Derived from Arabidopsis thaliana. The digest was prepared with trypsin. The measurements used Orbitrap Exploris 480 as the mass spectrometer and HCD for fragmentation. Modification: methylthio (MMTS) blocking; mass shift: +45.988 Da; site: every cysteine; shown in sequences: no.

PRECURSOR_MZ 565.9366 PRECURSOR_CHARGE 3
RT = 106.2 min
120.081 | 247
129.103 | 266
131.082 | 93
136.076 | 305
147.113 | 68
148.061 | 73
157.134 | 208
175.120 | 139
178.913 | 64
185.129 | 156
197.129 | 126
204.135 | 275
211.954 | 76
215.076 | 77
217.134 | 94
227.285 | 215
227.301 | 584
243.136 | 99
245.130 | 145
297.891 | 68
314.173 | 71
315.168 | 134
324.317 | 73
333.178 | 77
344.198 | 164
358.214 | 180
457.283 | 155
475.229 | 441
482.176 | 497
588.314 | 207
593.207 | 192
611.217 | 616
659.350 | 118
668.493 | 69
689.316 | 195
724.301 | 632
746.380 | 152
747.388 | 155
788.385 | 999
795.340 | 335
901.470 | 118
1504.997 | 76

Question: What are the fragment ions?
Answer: {"y1 +K": 147.113, "y2 +G": 204.135, "y3 +E": 333.178, "y4 +C": 482.176, "y5 +E": 611.217, "y6 +L": 724.301, "y7 +A": 795.340, "b2 +VP": 197.129, "b3 +F": 344.198, "b4 +I": 457.283, "b7 +SED": 788.385, "b8 +I": 901.470, "y1-H2O": 129.103, "y3-H2O": 315.168, "y5-H2O": 593.207, "internal IA-CO": 157.134, "internal IA": 185.129, "internal PF-CO": 217.134, "internal LE": 243.136, "internal PF": 245.130, "internal ALE": 314.173, "internal PFI": 358.214, "internal PFISED": 689.316, "Imm-F": 120.081}

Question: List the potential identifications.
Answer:
- VPFISEDIALECEGK | 0.99